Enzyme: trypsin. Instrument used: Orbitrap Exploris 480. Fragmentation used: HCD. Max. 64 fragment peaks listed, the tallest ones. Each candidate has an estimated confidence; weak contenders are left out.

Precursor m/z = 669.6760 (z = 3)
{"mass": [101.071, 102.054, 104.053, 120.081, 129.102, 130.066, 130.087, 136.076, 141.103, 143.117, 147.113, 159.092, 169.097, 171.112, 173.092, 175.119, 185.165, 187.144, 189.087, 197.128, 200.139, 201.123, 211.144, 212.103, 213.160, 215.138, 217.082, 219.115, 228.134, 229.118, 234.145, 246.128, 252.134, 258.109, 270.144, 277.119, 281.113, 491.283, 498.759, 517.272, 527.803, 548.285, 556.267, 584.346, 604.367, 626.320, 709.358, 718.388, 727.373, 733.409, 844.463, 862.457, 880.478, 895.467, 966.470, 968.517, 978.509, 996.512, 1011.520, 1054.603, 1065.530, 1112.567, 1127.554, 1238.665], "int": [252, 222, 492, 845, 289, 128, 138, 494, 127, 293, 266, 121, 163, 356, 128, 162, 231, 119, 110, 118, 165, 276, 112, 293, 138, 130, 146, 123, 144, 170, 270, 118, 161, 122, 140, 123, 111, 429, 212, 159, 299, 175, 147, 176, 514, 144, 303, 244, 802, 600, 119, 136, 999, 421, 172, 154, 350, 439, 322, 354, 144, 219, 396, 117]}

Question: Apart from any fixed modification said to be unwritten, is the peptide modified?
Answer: No, nothing to report.

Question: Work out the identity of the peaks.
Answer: 147.113 is y1 +K; 234.145 is y2 +S; 491.283 is y5 +GSI; 604.367 is y6 +L; 733.409 is y7 +E; 880.478 is y8 +F; 1011.520 is y9 +M; 1112.567 is y10 +T; 217.082 is b2 +DT; 626.320 is b6; 727.373 is b7 +T; 895.467 is b9 +PA; 996.512 is b10 +T; 498.759 is b10^2; 1127.554 is b11 +M; 129.102 is y1-H2O; 130.087 is y1-NH3; 709.358 is b7-H2O; 978.509 is b10-H2O; 189.087 is a2; 968.517 is a10; 141.103 is int(PA-CO); 143.117 is int(LG-CO); 169.097 is int(PA); 171.112 is int(LG); 173.092 is int(AT); 197.128 is int(PV); 201.123 is int(VT); 252.134 is int(TPA-H2O); 270.144 is int(TPA); 277.119 is int(FE); 102.054 is Imm-E; 104.053 is Imm-M; 120.081 is Imm-F

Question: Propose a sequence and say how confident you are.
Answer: DTGRPVTPATMFELGSISK - 0.99